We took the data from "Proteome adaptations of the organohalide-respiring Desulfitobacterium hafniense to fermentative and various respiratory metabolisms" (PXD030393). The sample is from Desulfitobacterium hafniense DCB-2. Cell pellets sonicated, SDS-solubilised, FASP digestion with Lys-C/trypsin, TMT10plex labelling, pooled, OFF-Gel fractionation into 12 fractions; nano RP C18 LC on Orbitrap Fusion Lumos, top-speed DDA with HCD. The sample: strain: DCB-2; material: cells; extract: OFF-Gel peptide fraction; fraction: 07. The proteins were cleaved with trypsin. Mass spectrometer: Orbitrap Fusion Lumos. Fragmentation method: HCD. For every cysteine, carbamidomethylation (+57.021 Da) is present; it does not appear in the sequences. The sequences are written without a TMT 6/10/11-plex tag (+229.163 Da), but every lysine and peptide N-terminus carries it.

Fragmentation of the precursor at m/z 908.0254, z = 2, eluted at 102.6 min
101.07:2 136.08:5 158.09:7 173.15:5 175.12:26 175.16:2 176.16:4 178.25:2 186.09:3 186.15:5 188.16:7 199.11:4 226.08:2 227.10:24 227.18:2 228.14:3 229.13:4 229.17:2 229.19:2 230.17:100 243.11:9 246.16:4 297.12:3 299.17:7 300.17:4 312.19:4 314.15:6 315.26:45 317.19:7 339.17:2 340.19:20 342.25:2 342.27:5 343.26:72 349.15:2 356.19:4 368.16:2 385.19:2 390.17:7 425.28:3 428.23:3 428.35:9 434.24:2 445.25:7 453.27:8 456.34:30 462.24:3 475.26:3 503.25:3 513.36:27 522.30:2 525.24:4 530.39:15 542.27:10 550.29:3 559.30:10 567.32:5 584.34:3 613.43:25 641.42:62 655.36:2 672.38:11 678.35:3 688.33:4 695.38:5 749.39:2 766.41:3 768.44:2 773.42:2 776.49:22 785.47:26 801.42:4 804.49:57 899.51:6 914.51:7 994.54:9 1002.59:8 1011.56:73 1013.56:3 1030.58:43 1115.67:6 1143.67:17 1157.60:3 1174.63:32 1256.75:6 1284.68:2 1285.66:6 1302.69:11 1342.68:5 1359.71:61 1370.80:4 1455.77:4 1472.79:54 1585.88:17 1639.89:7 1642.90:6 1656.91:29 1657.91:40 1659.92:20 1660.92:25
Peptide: LLGQYPEILNQAAR (99%)
Modified residues: only the fixed ones
Mass error: +6.0 ppm
Species: Desulfitobacterium hafniense
Order not fixed by the main ion series: none
Identified fragments: 101.07 = immonium Q | 136.08 = immonium Y | 158.09 = y1-17 | 175.12 = y1 | 186.09 = int. GQ | 199.11 = int. PE-28 | 227.10 = int. PE | 227.18 = int. IL | 228.14 = int. LN | 229.13 = y2-17 | 230.17 = intact tag | 243.11 = int. NQ | 246.16 = y2 | 299.17 = int. LGQ | 300.17 = y3-17 | 314.15 = int. NQA | 315.26 = a1 | 317.19 = y3 | 340.19 = int. PEI | 343.26 = b1 | 349.15 = int. GQY | 356.19 = int. LNQ | 385.19 = int. NQAA | 390.17 = int. YPE | 428.23 = y4-17 | 428.35 = a2 | 445.25 = y4 | 453.27 = int. PEIL | 456.34 = b2 | 462.24 = int. LGQY | 503.25 = int. YPEI | 513.36 = b3 | 542.27 = y5-17 | 559.30 = y5 | 567.32 = int. PEILN | 613.43 = a4 | 641.42 = b4 | 655.36 = y6-17 | 672.38 = y6 | 695.38 = int. PEILNQ | 768.44 = y7-17 | 776.49 = a5 | 785.47 = y7 | 804.49 = b5 | 899.51 = p-17(2+) | 914.51 = y8 | 994.54 = y9-17 | 1002.59 = a7 | 1011.56 = y9 | 1013.56 = b7-17 | 1030.58 = b7 | 1115.67 = a8 | 1143.67 = b8 | 1157.60 = y10-17 | 1174.63 = y10 | 1256.75 = b9 | 1284.68 = y11-18 | 1285.66 = y11-17 | 1302.69 = y11 | 1342.68 = y12-17 | 1359.71 = y12 | 1370.80 = b10 | 1455.77 = y13-17 | 1472.79 = y13